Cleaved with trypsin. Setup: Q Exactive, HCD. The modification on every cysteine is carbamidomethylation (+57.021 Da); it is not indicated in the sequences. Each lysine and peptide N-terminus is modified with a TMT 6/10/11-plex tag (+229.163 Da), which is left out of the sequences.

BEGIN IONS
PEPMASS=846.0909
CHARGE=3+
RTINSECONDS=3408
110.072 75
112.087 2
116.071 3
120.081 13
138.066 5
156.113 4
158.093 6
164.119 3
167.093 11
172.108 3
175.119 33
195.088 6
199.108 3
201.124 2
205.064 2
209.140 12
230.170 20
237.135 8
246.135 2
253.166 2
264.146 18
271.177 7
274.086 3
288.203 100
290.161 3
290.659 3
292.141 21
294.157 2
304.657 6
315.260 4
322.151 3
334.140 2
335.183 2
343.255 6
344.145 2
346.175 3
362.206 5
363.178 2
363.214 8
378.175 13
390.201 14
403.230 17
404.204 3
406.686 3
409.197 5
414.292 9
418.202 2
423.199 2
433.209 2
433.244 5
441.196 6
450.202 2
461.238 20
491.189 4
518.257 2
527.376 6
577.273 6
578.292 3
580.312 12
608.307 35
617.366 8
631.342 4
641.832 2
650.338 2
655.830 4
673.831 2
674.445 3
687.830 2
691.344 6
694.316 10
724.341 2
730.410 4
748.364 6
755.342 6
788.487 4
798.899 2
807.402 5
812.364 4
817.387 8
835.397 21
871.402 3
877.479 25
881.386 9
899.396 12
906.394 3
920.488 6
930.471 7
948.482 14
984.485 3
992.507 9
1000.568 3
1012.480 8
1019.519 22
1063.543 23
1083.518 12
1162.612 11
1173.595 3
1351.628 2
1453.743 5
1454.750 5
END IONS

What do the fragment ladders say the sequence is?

Charge 3+ and m/z 846.0909 put the neutral mass of the precursor at 2535.251 Da.

y ions read from the C-terminal end; the starting point is water plus a proton (19.018):
y1 175.119: +156.101 = R
y2 288.203: +113.084 = L/I
y3 403.230: +115.027 = D
y4 518.257: +115.027 = D
y5 631.342: +113.085 = L/I
y6 730.410: +99.068 = V
y7 877.479: +147.069 = F
y8 992.507: +115.028 = D
y9 1063.543: +71.036 = A
y10 1162.612: +99.069 = V
y 1453.743: +291.131 = perhaps Q + Y (order unknown)
From the final y ion to the whole peptide (MH+): 1082.52 = residues not identified by this step

b ions: N-terminus first, starting mass one proton (1.007):
b1 390.201: +389.194 = C(+57.02) with the terminal +229.16
b2 461.238: +71.037 = A
b3 608.307: +147.069 = F
b4 755.342: +147.035 = M(+15.99)
b5 812.364: +57.022 = G
b6 899.396: +87.032 = S
b7 1012.480: +113.084 = L/I
b8 1083.518: +71.038 = A

That gives CAFM(+15.99)GSLA[291.131 Da]VADFVLDDLR; these steps do not settle the rest. Any L could be I.

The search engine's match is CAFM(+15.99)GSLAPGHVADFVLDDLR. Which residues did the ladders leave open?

Gap 291.131 -> PGH (291.133)
Whole peptide: calculated 2535.245 Da, measured 2535.251.

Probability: 0.99
Fragment matches:
288.203 → y2
110.072 → imm. H
608.307 → b3
175.119 → y1
877.479 → y7
1063.543 → y9
1019.519 → b8-CH4SO
292.141 → internal PGH
835.397 → b6-CH4SO
461.238 → b2
230.170 → whole tag
403.230 → y3
948.482 → b7-CH4SO
390.201 → b1
120.081 → imm. F
580.312 → a3
899.396 → b6
209.140 → internal HV-CO
1083.518 → b8
167.093 → internal GH-CO
1162.612 → y10
992.507 → y8
881.386 → b6-H2O
1012.480 → b7
237.135 → internal HV
271.177 → y2-NH3
691.344 → b4-CH4SO
577.273 → internal PGHVAD
158.093 → y1-NH3
195.088 → internal GH
748.364 → b5-CH4SO
755.342 → b4
362.206 → a1
433.244 → a2
1454.750 → y13 iso1
1453.743 → y13
631.342 → y5
730.410 → y6
812.364 → b5
1173.595 → b10-CH4SO
984.485 → a7
871.402 → a6
201.124 → internal SL
344.145 → internal LDD
423.199 → internal HVAD
641.832 → y11-NH3(2+)
294.157 → internal GHV
433.209 → internal VADF
363.178 → internal APGH
687.830 → b11(2+)
112.087 → imm. R-NH3
334.140 → internal ADF
518.257 → y4
650.338 → y11(2+)
205.064 → internal M(+15.99)G